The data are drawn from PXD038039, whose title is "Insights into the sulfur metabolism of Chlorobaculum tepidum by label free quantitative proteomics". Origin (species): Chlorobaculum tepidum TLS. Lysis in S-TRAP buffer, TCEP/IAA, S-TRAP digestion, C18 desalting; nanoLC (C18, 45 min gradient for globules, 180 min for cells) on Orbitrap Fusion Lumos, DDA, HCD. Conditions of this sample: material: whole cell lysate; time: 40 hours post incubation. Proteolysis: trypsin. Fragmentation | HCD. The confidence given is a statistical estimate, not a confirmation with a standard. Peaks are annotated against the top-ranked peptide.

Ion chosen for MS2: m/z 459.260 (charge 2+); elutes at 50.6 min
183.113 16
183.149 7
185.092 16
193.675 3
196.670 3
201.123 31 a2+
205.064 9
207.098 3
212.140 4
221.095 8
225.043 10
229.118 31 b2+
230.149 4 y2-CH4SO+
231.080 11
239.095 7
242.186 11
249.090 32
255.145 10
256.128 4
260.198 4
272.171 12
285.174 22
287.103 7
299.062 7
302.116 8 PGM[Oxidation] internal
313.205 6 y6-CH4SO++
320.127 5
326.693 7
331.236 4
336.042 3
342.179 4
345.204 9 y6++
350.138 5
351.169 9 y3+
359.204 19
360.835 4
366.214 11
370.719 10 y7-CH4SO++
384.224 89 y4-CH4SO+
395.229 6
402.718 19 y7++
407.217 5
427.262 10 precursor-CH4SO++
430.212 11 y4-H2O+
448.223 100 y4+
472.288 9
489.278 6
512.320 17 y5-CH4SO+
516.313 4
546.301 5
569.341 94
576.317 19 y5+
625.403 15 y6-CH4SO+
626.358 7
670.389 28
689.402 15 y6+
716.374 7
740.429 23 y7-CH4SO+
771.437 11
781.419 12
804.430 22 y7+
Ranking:
- LDLKPGM[Oxidation]K	99%
PTMs: oxidation on M7 | Chemical formula: C40H72N10O12S | Intensity explained: 49% | Cleavages seen: 5 of 7 | Species: Chlorobaculum tepidum | Observed mass: 916.505 Da | Order not shown by the fragments: G6-K8